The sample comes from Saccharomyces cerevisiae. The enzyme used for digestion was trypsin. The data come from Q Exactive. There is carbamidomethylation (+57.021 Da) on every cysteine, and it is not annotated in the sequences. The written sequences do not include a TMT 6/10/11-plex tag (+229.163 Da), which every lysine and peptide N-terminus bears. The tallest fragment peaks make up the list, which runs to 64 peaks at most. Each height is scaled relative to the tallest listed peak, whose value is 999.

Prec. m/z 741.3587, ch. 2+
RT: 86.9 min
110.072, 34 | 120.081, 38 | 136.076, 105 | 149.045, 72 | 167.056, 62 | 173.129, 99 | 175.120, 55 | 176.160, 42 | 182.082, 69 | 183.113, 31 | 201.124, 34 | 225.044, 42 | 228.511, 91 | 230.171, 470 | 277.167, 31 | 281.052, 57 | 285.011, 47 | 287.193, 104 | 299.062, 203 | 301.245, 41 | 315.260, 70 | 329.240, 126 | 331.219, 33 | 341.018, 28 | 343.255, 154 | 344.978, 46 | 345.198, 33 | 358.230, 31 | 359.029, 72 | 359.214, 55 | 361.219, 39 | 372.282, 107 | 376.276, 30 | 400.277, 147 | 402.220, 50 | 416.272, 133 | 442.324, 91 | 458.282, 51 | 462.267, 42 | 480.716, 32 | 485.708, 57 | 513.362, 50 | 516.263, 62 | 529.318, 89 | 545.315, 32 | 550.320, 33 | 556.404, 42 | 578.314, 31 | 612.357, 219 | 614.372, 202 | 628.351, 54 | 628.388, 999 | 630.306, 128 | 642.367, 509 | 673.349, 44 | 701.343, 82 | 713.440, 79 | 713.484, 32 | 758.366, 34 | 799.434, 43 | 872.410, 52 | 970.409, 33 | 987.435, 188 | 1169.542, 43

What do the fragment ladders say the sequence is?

Given a precursor m/z of 741.3587 and a charge of 2+, the neutral mass equals 1480.703 Da.

Take a proton (1.007) as the start and read the b series from the N-terminus:
b1 287.193: +286.186 = G with the terminal +229.16
b2 402.220: +115.027 = D
b3 516.263: +114.043 = N
b4 630.306: +114.043 = N
b5 701.343: +71.037 = A
b6 758.366: +57.023 = G
b7 872.410: +114.044 = N
b8 987.435: +115.025 = D
Mass difference, last b ion to MH+ minus H2O: 476.26 = a stretch that the mass alone does not identify

From these steps alone: GDNNAGND[gap 476.26].

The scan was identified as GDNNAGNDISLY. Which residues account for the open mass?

The gap of 476.26 is ISLY, calculated 476.263.
The whole peptide comes to 1480.700 Da, against 1480.703 measured.

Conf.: secure
Marked peaks:
* 182.082 = y1
* 287.193 = b1
* 402.220 = b2
* 516.263 = b3
* 630.306 = b4
* 701.343 = b5
* 758.366 = b6
* 872.410 = b7
* 987.435 = b8
* 970.409 = b8-NH3
* 1169.542 = b10-H2O
* 673.349 = a5
* 136.076 = Y immonium
* 230.171 = intact tag